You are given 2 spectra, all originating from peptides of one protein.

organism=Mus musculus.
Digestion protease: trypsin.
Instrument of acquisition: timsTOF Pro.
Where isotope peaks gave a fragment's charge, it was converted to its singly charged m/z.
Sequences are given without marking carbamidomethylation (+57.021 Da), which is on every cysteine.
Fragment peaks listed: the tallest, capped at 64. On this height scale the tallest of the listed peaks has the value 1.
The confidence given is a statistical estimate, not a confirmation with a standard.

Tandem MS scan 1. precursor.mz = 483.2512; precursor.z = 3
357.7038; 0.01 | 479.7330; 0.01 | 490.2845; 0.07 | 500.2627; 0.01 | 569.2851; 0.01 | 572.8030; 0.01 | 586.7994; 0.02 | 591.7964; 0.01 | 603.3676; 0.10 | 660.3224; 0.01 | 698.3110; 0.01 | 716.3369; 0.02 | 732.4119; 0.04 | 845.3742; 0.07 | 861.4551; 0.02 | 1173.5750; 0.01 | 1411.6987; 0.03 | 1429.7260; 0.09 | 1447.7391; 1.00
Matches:
#1 KHYASEEIK(+86.04)EK, probability 0.90
Marked peaks: y3 at 490.2845, y4 at 603.3676, y5 at 732.4119, y6 at 861.4551, y9++ at 591.7964, y10++ at 660.3224, b4 at 500.2627, b6 at 716.3369, b7 at 845.3742, b8++ at 479.7330, b9++ at 586.7994, y5-H2O++ at 357.7038, b5-H2O at 569.2851, precursor at 1447.7391

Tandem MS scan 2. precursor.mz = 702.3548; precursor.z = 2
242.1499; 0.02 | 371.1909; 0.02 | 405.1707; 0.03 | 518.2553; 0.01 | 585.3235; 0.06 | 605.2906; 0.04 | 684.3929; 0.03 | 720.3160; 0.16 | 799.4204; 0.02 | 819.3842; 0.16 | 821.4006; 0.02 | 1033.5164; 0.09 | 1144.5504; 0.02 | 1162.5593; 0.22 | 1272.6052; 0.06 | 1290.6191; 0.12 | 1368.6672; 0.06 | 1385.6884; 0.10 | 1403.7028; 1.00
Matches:
#1 IQEK(+86.04)VDSIDDR, probability 0.90
Marked peaks: y3 at 405.1707, y4 at 518.2553, y5 at 605.2906, y6 at 720.3160, y7 at 819.3842, y8 at 1033.5164, y9 at 1162.5593, y10 at 1290.6191, b2 at 242.1499, b3 at 371.1909, b4 at 585.3235, b5 at 684.3929, b6 at 799.4204, y9-H2O at 1144.5504, y10-H2O at 1272.6052, precursor at 1403.7028

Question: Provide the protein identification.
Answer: Spectrin beta chain, non-erythrocytic 1 (Sptbn1, Q62261).